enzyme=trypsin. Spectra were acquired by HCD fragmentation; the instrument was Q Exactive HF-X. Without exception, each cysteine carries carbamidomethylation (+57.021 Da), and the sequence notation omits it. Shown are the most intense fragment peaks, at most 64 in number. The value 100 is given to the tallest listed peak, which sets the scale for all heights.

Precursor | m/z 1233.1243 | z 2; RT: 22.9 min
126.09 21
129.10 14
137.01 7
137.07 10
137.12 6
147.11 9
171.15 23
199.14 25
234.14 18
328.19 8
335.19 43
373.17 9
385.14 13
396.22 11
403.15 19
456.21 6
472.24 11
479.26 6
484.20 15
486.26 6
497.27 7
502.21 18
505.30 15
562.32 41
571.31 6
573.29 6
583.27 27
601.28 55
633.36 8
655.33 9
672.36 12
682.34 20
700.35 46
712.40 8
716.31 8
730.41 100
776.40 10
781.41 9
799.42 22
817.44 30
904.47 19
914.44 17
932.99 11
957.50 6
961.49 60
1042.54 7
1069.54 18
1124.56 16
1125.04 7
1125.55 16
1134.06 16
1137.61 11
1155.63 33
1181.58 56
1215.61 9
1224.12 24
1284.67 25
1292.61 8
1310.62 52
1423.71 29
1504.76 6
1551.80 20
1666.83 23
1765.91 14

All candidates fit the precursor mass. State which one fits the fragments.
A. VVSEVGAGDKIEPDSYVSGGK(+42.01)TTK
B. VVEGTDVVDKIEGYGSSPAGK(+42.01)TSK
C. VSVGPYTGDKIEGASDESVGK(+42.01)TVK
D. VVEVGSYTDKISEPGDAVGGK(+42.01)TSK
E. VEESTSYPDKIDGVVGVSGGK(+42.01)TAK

Choose B, VVEGTDVVDKIEGYGSSPAGK(+42.01)TSK.

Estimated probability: 0.99
Fragment ions: K(ac)-NH3 immonium at 126.09, y1-H2O at 129.10, y1 at 147.11, a2 at 171.15, b2 at 199.14, y2 at 234.14, b3 at 328.19, y3 at 335.19, internal GTDV at 373.17, internal PAGK(+42.01) at 396.22, internal EGTD at 403.15, b5 at 486.26, internal PAGK(+42.01)T at 497.27, y4 at 505.30, y5 at 562.32, a6 at 573.29, b6-H2O at 583.27, b6 at 601.28, y6 at 633.36, a7 at 672.36, b7-H2O at 682.34, b7 at 700.35, y7-H2O at 712.40, y7 at 730.41, y15²⁺ at 776.40, b8-H2O at 781.41, b8 at 799.42, y8 at 817.44, y9 at 904.47, b9 at 914.44, y18²⁺ at 932.99, y10 at 961.49, b10 at 1042.54, y21²⁺ at 1069.54, y11 at 1124.56, y22-H2O²⁺ at 1125.04, y22-NH3²⁺ at 1125.55, y22²⁺ at 1134.06, b11-H2O at 1137.61, b11 at 1155.63, y12 at 1181.58, parent-H2O²⁺ at 1224.12, b12 at 1284.67, y13-H2O at 1292.61, y13 at 1310.62, y14 at 1423.71, b14 at 1504.76, y15 at 1551.80, y16 at 1666.83, y17 at 1765.91